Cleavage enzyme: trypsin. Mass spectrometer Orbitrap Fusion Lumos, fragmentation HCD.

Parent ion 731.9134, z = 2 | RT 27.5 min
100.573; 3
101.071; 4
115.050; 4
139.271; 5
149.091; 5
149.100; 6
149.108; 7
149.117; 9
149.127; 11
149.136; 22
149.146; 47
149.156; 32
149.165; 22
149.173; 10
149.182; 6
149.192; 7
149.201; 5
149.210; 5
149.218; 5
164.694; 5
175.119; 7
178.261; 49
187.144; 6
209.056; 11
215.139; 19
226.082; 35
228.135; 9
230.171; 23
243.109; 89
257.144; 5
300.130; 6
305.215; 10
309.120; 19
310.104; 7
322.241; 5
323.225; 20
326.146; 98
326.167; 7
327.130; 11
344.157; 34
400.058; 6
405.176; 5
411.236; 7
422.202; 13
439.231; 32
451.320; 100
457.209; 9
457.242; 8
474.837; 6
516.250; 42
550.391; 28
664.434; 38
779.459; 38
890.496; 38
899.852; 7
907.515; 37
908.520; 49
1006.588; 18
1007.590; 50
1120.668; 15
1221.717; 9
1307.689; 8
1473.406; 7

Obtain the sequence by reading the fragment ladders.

With m/z 731.9134 and charge 2+, the precursor has a neutral mass of 1461.812 Da.

y ions: C-terminus first, starting mass water plus a proton (19.018):
y1 451.320: +432.302 = K(+304.21)
y2 550.391: +99.071 = V
y3 664.434: +114.043 = N
y4 779.459: +115.025 = D
y5 907.515: +128.056 = Q
y6 1006.588: +99.073 = V
How far from the last y ion to MH+? 456.23 = an open gap

b-ion series, N-terminus onward, starting at 1.007 (a proton):
b2 243.109: +242.102 = a gap (could be N + Q, in either order)
b3 344.157: +101.048 = T
b4 457.242: +113.085 = L/I

The steps fix (242.102 Da)TLVQDNVK(tmtpro), where a mass stands for residues that they leave open. Each L may be isoleucine.

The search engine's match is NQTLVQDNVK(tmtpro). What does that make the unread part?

NQ weighs 242.102, for the gap of 242.102.
Its calculated mass is 1461.811 Da, and the precursor gives 1461.812.

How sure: near certain
Marked peaks: Imm-Q at 101.071 | internal TL-CO at 187.144 | internal TL at 215.139 | b2-NH3 at 226.082 | internal VQ at 228.135 | b2 at 243.109 | tag ion at 305.215 | b3-H2O at 326.146 | b3-NH3 at 327.130 | b3 at 344.157 | b4-H2O at 439.231 | y1 at 451.320 | b4 at 457.242 | y2 at 550.391 | y3 at 664.434 | y4 at 779.459 | y5-NH3 at 890.496 | y5 at 907.515 | y6 at 1006.588